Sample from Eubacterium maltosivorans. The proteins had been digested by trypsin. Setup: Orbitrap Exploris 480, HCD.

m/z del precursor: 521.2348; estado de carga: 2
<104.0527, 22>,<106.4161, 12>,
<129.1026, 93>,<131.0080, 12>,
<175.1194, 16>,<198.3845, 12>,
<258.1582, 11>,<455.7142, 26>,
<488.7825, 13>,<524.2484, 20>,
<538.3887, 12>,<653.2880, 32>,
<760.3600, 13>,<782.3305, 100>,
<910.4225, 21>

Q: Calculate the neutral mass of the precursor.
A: From (m/z − 1.00728) × 2 we get 1040.455 Da.

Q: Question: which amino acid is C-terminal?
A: It is arginine (R).

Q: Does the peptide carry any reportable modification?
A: No.

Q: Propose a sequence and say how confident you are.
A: MKEESFDR
How sure: 99%

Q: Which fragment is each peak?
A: {"y_1": 175.1194, "y_4": 524.2484, "y_5": 653.2880, "y_6": 782.3305, "y_7": 910.4225, "y_7 2+": 455.7142, "Imm-M": 104.0527}

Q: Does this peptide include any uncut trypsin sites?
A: Missed after K2; count 1.

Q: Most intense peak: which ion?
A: The peak at m/z 782.3305 is y_6: the last 6 residues (EESFDR), charge 1+.

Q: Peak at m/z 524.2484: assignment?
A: The signal at m/z 524.2484 corresponds to y_4, namely the last 4 residues (SFDR), charge 1+.

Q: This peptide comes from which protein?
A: 3-oxoacyl-[acyl-carrier-protein] reductase (fabG, A0A4P9C3S2), residues 102 to 109.